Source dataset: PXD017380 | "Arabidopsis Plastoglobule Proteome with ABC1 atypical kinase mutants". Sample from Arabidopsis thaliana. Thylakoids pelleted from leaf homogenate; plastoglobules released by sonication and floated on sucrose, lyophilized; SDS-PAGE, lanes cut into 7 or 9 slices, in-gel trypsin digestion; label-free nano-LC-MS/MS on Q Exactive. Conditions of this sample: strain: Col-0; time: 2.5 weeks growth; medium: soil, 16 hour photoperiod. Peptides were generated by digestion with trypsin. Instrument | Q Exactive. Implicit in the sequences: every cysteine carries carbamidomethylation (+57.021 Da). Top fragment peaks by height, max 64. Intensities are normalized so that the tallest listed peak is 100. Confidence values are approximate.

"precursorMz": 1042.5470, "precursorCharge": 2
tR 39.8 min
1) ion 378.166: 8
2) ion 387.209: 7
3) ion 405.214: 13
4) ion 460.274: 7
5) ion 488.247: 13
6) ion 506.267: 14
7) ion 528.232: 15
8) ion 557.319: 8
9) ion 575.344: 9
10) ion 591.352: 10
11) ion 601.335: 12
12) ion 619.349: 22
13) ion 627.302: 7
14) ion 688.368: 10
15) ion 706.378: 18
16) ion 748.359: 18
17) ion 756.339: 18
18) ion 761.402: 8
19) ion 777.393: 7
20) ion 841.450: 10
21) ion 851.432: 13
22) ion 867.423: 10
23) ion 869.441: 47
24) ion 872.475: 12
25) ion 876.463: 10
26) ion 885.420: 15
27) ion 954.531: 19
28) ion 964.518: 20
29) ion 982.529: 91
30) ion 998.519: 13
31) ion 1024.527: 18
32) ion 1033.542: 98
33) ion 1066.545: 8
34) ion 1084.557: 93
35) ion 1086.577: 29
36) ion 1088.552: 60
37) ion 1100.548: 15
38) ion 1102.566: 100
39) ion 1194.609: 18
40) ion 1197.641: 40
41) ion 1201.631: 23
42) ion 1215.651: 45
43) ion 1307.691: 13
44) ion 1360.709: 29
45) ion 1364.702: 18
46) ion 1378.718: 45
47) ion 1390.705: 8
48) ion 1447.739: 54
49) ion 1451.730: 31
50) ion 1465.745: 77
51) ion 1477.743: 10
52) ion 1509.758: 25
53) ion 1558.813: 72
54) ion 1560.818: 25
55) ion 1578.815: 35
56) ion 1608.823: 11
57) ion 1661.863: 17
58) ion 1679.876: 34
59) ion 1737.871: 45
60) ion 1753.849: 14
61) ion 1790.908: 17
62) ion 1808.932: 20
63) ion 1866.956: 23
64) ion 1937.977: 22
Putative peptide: unassigned